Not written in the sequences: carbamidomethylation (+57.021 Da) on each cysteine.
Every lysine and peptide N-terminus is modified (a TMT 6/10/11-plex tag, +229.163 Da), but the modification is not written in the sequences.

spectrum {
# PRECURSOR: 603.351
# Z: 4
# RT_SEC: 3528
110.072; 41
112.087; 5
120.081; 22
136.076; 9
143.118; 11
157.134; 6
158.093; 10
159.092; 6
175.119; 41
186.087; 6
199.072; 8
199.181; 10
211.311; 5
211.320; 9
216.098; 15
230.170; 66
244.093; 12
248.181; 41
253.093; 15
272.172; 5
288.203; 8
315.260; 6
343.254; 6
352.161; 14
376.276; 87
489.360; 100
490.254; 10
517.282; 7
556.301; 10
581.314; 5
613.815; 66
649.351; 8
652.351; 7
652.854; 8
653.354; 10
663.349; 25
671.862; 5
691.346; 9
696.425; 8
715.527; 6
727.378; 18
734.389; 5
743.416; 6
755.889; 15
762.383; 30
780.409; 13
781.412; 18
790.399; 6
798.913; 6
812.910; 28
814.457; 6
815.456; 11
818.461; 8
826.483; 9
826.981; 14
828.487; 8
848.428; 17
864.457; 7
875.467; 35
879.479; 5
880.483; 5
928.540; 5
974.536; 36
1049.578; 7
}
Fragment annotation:
* 110.072 = Imm-H
* 158.093 = int QG-28
* 186.087 = int QG
* 230.170 = intact tag
* 253.093 = int HD
* 352.161 = int VHD
* 376.276 = y1
* 489.360 = y2
* 517.282 = b3
* 556.301 = b9^2
* 613.815 = b10^2
* 663.349 = b11^2
* 691.346 = b5
* 715.527 = y4
* 727.378 = b12^2
* 734.389 = a6
* 755.889 = b13^2
* 762.383 = b6
* 812.910 = b14^2
* 848.428 = b15^2
* 875.467 = b7
* 974.536 = b8
First choice: GTESSAIVHDVQGNALILK, 0.99
Molecular formula: C100[13C]8H182N26[15N]2O33
Share of listed intensity explained: 61%
Bond coverage: 14 of 18
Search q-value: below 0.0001
Source protein: Uncharacterized protein (Synpcc7942_1434, Q31NA5)
Position in protein: 77-95
Species: Synechococcus elongatus
Neutral mass: 2409.375 Da
Apparently also in the isolation window: TYSAQVIANAQALAR (3+, m/z 602.67): y1 175.119, b3 581.314, b4 652.351, y7 743.416, b5 780.409, y8 814.457, b6 879.479

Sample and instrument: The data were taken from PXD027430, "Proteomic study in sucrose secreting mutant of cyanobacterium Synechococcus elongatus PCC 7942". Species sampled: Synechococcus elongatus PCC 7942 = FACHB-805. Experimental condition: strain: PCC 7942. The digesting enzyme was trypsin. Note that the instrument was Q Exactive HF.